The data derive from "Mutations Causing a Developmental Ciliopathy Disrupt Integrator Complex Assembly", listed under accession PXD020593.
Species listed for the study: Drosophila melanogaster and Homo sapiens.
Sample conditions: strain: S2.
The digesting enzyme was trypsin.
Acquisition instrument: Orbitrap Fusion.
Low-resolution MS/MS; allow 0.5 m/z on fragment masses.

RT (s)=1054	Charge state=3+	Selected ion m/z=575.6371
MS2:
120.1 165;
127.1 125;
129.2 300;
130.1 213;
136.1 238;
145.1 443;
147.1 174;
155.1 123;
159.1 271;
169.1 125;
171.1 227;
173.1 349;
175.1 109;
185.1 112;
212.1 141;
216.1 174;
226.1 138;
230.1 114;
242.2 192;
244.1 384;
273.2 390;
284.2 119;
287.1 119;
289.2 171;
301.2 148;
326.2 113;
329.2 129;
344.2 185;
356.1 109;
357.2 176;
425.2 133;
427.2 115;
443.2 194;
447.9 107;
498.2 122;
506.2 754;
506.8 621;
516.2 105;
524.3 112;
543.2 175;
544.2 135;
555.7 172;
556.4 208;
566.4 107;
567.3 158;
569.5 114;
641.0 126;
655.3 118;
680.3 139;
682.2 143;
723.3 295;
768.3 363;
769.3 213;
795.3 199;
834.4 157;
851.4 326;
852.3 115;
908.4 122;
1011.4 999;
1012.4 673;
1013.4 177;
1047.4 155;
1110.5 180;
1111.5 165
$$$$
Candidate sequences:
  ATGGSAAVVPAYHGELPK (confident, 99%)
Modified residues: none; Elemental formula: C77H121N21O24; Precursor error: +0.1 ppm; Share of listed intensity explained: 41%; Measured neutral mass: 1723.889 Da; Order not shown by the fragments: A1-T2, S5-A6, P10-Y12, G14-E15
Fragment ions:
136.1 → imm(Y)
145.1 → a2
147.1 → y1
173.1 → b2
226.1 → y2-H2O
230.1 → b3
244.1 → y2
287.1 → b4
356.1 → b5-H2O
357.2 → y3
498.2 → b7-H2O
506.2 → y9^2+
516.2 → b7
543.2 → y5
555.7 → y10^2+
641.0 → y12^2+
680.3 → y6
1011.4 → y9
1012.4 → y9 iso1
1110.5 → y10